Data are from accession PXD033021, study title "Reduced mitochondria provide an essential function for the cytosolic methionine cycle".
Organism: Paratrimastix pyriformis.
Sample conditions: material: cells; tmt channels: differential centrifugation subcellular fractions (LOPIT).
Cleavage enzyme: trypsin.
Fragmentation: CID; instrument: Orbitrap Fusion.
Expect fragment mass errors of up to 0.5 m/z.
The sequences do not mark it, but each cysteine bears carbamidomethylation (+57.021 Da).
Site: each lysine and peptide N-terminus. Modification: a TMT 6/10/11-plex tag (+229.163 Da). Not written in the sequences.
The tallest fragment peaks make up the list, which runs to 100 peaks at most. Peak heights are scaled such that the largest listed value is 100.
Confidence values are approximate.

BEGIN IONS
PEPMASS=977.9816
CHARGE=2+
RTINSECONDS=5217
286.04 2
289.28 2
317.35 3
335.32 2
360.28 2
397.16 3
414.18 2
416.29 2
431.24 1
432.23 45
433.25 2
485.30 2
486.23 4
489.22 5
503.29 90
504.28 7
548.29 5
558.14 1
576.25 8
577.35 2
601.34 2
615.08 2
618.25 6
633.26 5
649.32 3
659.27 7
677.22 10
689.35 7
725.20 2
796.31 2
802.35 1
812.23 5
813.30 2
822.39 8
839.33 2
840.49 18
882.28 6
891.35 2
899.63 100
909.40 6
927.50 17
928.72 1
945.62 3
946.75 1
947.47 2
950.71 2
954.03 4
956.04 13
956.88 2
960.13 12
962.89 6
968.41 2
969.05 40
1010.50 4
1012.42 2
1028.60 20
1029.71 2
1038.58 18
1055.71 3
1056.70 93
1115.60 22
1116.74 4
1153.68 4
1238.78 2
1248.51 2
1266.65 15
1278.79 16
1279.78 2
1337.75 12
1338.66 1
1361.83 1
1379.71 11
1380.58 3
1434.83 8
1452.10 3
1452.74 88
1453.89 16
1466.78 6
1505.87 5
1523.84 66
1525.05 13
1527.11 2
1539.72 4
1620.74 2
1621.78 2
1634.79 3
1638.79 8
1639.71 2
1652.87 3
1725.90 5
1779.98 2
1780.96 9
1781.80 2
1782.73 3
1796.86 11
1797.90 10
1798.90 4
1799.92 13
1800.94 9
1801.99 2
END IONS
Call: SDGSTYSEPLADSLQR
Estimated confidence: near certain, 99%
Chemical formula: C79[13C]4H132N21[15N]O32
Error: +0.2 ppm
Bonds covered: 15 of 15
Protein: ceramide glucosyltransferase (PAPYR_7177, A0ABQ8UHK1)
Location: 424-439
Protein's organism: Paratrimastix pyriformis
Precursor neutral mass: 1953.949 Da
Assignments:
y_3	416.29
y_4	503.29
y_5	618.25
y_6	689.35
y_8	899.63
y_9	1028.60
y_10	1115.60
y_11	1278.79
y_12	1379.71
y_13	1466.78
y_14	1523.84
y_15	1638.79
b_1	317.35
b_2	432.23
b_3	489.22
b_4	576.25
b_5	677.22
b_6	840.49
b_7	927.50
b_8	1056.70
b_9	1153.68
b_10	1266.65
b_11	1337.75
b_12	1452.74
b_13	1539.72
b_14	1652.87
b_15	1780.96
y_4-18	485.30
y_5-17	601.34
y_9-18	1010.50
y_14-18	1505.87
b_2-18	414.18
b_5-18	659.27
b_6-18	822.39
b_7-18	909.40
b_8-18	1038.58
b_12-18	1434.83
b_14-18	1634.79
a_1	289.28
a_4	548.29
a_5	649.32
a_10	1238.78
parent-18^2	969.05
b_2 M+1	433.25
y_4 M+1	504.28
b_4 M+1	577.35
y_9 M+1	1029.71
y_10 M+1	1116.74
y_11 M+1	1279.78
b_11 M+1	1338.66
y_12 M+1	1380.58
b_12 M+1	1453.89
y_15 M+1	1639.71
b_15 M+1	1781.80